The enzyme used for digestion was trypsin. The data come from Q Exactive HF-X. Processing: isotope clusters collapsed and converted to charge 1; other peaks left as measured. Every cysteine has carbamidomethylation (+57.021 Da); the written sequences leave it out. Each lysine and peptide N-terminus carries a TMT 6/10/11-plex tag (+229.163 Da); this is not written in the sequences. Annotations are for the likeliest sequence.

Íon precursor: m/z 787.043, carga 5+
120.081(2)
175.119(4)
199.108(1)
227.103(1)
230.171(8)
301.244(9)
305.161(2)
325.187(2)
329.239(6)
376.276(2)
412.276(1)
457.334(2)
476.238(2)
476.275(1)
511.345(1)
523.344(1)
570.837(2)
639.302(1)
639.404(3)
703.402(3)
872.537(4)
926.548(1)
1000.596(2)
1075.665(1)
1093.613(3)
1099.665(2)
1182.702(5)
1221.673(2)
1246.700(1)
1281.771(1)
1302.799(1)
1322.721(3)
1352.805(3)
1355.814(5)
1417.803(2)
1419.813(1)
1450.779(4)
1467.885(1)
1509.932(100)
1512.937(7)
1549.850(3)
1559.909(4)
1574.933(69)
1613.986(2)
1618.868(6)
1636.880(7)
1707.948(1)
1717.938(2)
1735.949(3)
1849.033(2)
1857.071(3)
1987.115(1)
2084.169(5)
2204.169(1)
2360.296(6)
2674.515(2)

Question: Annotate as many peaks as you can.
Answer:
376.276 y1 +K
523.344 y2 +F
1302.799 y6
1512.937 y8 +PL
1613.986 y9 +T
1857.071 y12 +GGE
476.238 b2 +MD
639.302 b3 +Y
1093.613 b5 +PK
1221.673 b6 +Q
1322.721 b7 +T
1450.779 b8 +Q
1549.850 b9 +V
1636.880 b10 +S
1735.949 b11 +V
1849.033 b12 +L
1618.868 b10-H2O
1717.938 b11-H2O
1707.948 a11
120.081 immonium F
230.171 whole tag

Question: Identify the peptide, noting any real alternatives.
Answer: MDYPKQTQVSVLPEGGETPLFKQFFK (0.99)